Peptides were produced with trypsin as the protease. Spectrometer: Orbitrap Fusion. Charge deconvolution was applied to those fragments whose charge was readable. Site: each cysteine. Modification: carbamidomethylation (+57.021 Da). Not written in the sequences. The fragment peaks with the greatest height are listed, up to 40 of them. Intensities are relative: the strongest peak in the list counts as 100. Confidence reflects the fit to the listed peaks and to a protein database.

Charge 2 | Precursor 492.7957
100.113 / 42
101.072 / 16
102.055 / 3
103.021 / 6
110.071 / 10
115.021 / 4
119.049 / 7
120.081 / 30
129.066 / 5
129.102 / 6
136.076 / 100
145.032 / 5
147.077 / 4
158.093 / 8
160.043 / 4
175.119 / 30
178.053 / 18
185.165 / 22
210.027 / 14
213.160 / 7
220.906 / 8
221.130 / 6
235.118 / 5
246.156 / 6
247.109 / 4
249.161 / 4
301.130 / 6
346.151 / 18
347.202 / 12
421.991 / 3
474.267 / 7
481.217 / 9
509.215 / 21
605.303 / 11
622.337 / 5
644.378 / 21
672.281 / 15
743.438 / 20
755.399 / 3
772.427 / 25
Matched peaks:
175.119 → y1 +R
474.267 → y4 +GIE
644.378 → y6 +GL
772.427 → y7 +Q
213.160 → b2 +VL
158.093 → y1-NH3
755.399 → y7-NH3
185.165 → a2
101.072 → imm Q
102.055 → imm E
First choice: VLQGLGIER (0.98)
Mods: none | Elemental formula: C43H77N13O13 | Theoretical neutral mass: 983.5764 Da | Error: +0.5 ppm | Explained intensity: 26% | Bonds covered: 4 of 8 | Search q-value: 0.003 | Neutral mass: 983.577 Da | Residues the ladder does not order: V1-L2, G4-L5, G6-E8